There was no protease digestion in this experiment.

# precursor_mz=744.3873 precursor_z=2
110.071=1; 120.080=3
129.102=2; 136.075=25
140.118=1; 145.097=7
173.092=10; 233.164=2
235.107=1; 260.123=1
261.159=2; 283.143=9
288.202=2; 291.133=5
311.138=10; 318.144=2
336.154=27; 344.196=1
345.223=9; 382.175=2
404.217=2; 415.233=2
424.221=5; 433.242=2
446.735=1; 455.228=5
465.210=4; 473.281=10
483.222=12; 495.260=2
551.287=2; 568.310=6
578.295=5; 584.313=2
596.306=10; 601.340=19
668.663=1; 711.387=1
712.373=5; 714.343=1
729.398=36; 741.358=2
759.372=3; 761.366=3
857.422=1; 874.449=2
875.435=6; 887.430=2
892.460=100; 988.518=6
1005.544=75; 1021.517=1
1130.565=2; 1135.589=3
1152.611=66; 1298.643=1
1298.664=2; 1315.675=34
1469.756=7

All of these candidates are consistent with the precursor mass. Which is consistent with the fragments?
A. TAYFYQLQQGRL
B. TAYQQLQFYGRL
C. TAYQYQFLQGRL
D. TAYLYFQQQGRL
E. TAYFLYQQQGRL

The peptide is TAYFLYQQQGRL (E). b and y ions matched to peaks: 11 for A, 6 for B, 7 for C, 11 for D and 16 for E.

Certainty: almost certain
Peak annotations:
288.20 y2
345.22 y3
473.28 y4
601.34 y5
729.40 y6
892.46 y7
446.74 y7^2+
1005.54 y8
1152.61 y9
1315.68 y10
173.09 b2
336.15 b3
483.22 b4
596.31 b5
759.37 b6
887.43 b7
584.31 y5-NH3
712.37 y6-NH3
875.44 y7-NH3
988.52 y8-NH3
1135.59 y9-NH3
1298.64 y10-NH3
318.14 b3-H2O
465.21 b4-H2O
578.30 b5-H2O
741.36 b6-H2O
145.10 a2
455.23 a4
568.31 a5
233.16 int(FL-CO)
235.11 int(AY)
261.16 int(FL)
283.14 int(YF-CO)
311.14 int(YF)
382.18 int(AYF)
424.22 int(YFL)
495.26 int(AYFL)
120.08 F immonium
136.08 Y immonium